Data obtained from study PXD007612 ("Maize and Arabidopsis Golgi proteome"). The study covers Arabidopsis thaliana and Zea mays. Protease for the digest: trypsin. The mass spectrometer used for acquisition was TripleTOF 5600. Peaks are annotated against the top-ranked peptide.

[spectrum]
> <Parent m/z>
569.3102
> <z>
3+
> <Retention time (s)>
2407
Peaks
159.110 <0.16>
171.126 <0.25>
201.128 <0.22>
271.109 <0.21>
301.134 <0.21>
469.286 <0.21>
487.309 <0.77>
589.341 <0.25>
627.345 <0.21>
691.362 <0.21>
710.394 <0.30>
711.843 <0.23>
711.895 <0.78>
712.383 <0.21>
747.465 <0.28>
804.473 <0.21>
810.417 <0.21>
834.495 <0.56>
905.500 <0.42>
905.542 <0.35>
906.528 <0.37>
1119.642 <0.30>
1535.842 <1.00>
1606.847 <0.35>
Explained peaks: y_4-18 469.286, y_4 487.309, y_13^2+ 711.895, y_6 747.465, y_7 834.495, y_8 905.500, y_10 1119.642, y_14 1535.842, y_15 1606.847
Sequence: VAITDSDVASFLPSKR (near certain)
PTMs: none; Theoretical neutral mass: 1704.9046 Da; Precursor error: +2.4 ppm; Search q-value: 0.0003; Measured neutral mass: 1704.909 Da; Order taken from the database: T4-S6, D7-V8, F11-L12, P13-R16